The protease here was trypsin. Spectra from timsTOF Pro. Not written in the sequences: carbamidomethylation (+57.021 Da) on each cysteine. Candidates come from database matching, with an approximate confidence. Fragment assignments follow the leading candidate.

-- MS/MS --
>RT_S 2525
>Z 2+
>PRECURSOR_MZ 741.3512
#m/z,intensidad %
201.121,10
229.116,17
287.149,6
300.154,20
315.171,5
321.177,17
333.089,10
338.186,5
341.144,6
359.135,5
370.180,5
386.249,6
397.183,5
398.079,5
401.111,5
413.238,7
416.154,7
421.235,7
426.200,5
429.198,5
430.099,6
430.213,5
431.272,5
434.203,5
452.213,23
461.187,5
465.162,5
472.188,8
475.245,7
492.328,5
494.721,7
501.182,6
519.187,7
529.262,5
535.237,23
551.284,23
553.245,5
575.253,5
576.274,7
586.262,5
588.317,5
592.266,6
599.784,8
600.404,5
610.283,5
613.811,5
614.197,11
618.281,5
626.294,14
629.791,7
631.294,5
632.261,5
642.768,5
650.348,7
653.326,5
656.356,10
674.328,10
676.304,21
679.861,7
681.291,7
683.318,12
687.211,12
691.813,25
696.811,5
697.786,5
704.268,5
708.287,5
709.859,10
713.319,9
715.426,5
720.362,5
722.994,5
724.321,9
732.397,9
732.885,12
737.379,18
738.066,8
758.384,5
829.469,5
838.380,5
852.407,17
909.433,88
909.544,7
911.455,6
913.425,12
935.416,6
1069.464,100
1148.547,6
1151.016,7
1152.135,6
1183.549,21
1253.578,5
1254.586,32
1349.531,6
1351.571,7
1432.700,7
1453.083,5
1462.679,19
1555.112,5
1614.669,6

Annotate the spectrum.
| m/z | ion |
|---|---|
| 321.177 | y3 +SSK |
| 452.213 | y4 +M |
| 551.284 | y5 +V |
| 650.348 | y6 +V |
| 737.379 | y7 +S |
| 852.407 | y8 +D |
| 909.433 | y9 +G |
| 1069.464 | y10 +C |
| 535.237 | y10++ |
| 1253.578 | y12 +AL |
| 691.813 | y13++ +E |
| 229.116 | b2 +VE |
| 300.154 | b3 +A |
| 413.238 | b4 +L |
| 434.203 | y4-H2O |
| 720.362 | y7-NH3 |
| 618.281 | y12-H2O++ |
| 201.121 | a2 |

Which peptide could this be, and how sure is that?
VEALCGDSVVMSSK, firm, 99%

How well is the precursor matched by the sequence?
The deviation from the calculated m/z of 741.3524 is -1.6 ppm.

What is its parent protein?
KRR1 small subunit processome component homolog (A0A8C7VNU8, Oncorhynchus mykiss), residues 401 to 414 (shared; other genes: 6).

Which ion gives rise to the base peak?
What appears at m/z 1069.464 is y10, namely the last 10 residues (CGDSVVMSSK), charge 1+.

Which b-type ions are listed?
b2, b3 and b4.